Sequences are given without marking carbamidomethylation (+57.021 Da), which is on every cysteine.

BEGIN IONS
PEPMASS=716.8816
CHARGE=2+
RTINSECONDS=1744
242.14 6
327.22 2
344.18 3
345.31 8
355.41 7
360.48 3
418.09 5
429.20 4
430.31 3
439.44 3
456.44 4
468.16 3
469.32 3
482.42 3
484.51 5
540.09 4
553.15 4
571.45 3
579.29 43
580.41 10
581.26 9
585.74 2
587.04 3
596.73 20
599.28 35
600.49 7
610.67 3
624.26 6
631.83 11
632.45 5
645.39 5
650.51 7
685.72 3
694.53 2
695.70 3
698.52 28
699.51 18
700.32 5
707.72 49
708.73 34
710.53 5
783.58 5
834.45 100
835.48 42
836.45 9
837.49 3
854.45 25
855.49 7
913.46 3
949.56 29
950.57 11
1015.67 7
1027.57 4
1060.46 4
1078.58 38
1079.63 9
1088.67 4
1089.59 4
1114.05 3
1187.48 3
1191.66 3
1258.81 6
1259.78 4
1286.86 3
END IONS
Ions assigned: 345.31 [y3]; 482.42 [y4]; 579.29 [y5]; 650.51 [y6]; 834.45 [y8]; 949.56 [y9]; 1078.58 [y10]; 1191.66 [y11]; 596.73 [y11^2+]; 631.83 [y12^2+]; 242.14 [b3]; 355.41 [b4]; 484.51 [b5]; 599.28 [b6]; 783.58 [b8]; 854.45 [b9]; 1088.67 [b11]; 1258.81 [b13]; 456.44 [a5]; 571.45 [a6]; 707.72 [p-18^2+]; 580.41 [y5 13C]; 835.48 [y8 13C]; 855.49 [b9 13C]; 950.57 [y9 13C]; 1079.63 [y10 13C]; 1259.78 [b13 13C]
Candidates:
* GLAIEDPSAPHGLR (0.99)
Mods: none | Molecular formula: C62H101N19O20 | Theoretical neutral mass: 1431.7470 Da | Share of listed intensity explained: 70% | Cleavages seen: 10 of 13 | Order taken from the database: G1-L2, P7-S8, G12-L13

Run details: Sample details: organism: Glycine max (soybean). Digestion enzyme: trypsin. What were the spectra measured on? LTQ Orbitrap. Expect fragment mass errors of up to 0.5 m/z.